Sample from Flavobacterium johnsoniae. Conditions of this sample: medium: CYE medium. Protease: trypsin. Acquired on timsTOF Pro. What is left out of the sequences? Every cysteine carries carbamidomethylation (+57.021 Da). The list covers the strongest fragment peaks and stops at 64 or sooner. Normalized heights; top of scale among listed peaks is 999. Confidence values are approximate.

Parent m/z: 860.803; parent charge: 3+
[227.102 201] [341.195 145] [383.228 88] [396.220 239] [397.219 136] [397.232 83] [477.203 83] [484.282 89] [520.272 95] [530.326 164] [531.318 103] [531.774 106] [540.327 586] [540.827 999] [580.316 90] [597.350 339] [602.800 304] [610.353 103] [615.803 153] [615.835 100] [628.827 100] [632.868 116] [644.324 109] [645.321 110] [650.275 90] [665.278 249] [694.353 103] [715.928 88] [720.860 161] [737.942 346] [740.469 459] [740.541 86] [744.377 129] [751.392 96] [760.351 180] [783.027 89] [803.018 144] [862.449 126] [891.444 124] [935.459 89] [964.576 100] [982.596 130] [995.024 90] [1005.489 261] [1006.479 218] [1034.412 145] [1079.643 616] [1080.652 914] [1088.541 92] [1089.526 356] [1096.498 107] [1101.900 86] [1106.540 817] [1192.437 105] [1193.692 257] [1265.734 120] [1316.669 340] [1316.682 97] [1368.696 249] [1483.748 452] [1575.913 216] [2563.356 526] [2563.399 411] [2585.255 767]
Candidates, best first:
1. SPYESTLLNTPIANPELPLEIIR (near certain)
PTMs: none | Formula: C117H190N28O37 | Monoisotopic mass: 2579.3847 Da | Share of listed intensity explained: 42% | Backbone bonds with an ion: 11 of 22 | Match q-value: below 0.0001 | Protein match: Nickel-dependent hydrogenase, large subunit (Fjoh_3907, A5FD05) | Location: 522-544 | Taxon: Flavobacterium johnsoniae
Explained peaks: [(530.326, "y4"), (740.469, "y6 +PL"), (982.596, "y8 +EL"), (1079.643, "y9 +P"), (540.327, "y9^2+"), (1193.692, "y10 +N"), (597.350, "y10^2+"), (632.868, "y11^2+ +A"), (737.942, "y13^2+ +PI"), (1575.913, "y14 +T"), (477.203, "b4"), (665.278, "b6 +ST"), (891.444, "b8 +LL"), (1005.489, "b9 +N"), (1106.540, "b10 +T"), (1316.669, "b12 +PI"), (964.576, "y8-H2O"), (531.318, "y9-H2O^2+"), (760.351, "b7-H2O"), (1483.748, "b14-H2O"), (227.102, "internal PE"), (383.228, "internal TPIA")]